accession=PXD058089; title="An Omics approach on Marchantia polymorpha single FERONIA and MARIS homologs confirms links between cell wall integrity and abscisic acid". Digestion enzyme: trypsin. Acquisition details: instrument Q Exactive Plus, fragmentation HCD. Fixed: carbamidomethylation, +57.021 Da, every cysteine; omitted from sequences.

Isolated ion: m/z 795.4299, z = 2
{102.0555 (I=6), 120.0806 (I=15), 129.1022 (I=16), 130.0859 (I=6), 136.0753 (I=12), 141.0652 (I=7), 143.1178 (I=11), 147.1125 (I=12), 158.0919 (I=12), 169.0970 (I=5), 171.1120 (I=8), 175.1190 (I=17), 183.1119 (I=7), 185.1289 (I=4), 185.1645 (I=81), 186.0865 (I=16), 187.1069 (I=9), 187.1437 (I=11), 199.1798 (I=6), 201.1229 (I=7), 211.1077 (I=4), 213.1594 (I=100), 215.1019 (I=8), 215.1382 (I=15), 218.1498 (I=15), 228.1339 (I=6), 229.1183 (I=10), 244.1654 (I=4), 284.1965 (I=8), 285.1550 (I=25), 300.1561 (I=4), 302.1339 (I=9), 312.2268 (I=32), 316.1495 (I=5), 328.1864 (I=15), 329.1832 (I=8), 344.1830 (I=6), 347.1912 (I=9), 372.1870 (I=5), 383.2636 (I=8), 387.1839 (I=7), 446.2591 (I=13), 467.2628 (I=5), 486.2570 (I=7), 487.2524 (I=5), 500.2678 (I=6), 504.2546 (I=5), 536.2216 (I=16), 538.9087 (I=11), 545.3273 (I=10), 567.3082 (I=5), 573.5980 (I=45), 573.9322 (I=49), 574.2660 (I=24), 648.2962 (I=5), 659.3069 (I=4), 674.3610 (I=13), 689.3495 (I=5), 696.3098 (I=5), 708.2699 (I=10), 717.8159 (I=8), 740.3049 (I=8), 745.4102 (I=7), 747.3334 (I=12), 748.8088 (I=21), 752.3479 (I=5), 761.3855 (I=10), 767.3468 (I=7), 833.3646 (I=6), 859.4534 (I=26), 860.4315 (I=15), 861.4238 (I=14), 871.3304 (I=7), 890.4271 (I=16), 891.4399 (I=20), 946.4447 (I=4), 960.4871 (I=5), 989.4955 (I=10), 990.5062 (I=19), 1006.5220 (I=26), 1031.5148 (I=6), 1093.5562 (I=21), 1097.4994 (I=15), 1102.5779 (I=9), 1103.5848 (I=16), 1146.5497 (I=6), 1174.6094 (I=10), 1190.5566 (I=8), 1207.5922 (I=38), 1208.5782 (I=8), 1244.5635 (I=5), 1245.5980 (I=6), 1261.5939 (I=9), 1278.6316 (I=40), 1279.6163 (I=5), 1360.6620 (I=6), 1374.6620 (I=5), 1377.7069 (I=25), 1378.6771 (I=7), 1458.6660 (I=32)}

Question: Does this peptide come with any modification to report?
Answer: None.

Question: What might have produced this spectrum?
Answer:
- VIVANSFNAEVVEAK	0.99

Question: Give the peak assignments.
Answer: 213.16 = b2, 185.16 = a2, 1278.63 = y12, 1207.59 = y11, 312.23 = b3, 1006.52 = y9, 859.45 = y8, 285.16 = internal VAN, 1377.71 = y13, 1093.56 = y10, 186.09 = internal AN, 129.10 = y1-H2O, 328.19 = internal EVV, 120.08 = imm(F), 218.15 = y2, 446.26 = y4, 674.36 = y6, 147.11 = y1, 158.09 = internal AN-CO, 143.12 = internal VA-CO, 229.12 = internal EV, 545.33 = y5, 989.50 = y9-NH3, 347.19 = y3, 1261.59 = y12-NH3, 171.11 = internal VA, 329.18 = y3-H2O, 383.26 = b4, 284.20 = internal IVA, 1190.56 = y11-NH3, 745.41 = y7, 201.12 = y2-NH3, 130.09 = y1-NH3, 1360.66 = y13-NH3, 102.06 = imm(E), 689.35 = y13^2+, 372.19 = internal VANS, 567.31 = b6-NH3, 300.16 = internal AEV, 211.11 = internal EV-H2O
Probably mixed in: VSDLALVESANINSR (2+), giving 175.12 = y1, 187.11 = b2, 302.13 = b3, 486.26 = b5, 761.39 = y7, 890.43 = y8, 1102.58 = y10